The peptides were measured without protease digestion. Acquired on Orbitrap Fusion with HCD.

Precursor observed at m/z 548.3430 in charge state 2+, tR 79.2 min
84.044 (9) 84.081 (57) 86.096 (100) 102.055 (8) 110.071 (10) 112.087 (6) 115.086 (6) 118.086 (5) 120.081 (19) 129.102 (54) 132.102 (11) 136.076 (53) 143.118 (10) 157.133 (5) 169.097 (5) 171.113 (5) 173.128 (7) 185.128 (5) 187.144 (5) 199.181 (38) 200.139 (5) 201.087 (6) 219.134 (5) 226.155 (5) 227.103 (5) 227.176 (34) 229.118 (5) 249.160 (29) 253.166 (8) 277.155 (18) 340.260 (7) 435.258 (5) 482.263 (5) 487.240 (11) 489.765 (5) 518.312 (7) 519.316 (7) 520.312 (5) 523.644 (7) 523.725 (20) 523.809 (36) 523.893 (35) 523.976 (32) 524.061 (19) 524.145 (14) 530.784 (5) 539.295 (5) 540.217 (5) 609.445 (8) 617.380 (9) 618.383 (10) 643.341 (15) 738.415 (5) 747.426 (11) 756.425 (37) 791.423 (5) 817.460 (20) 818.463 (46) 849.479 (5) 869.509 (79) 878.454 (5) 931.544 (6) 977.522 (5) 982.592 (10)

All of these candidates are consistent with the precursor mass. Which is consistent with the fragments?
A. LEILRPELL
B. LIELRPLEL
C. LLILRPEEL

(C)

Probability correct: 99%
Ion assignments: 84.044 -> immonium E-H2O; 86.096 -> immonium L/I; 102.055 -> immonium E; 112.087 -> immonium R-NH3; 132.102 -> y1; 199.181 -> a2; 227.176 -> b2; 340.260 -> b3; 435.258 -> y7++; 487.240 -> y4; 609.445 -> b5; 643.341 -> y5; 738.415 -> y6-H2O; 756.425 -> y6; 869.509 -> y7; 982.592 -> y8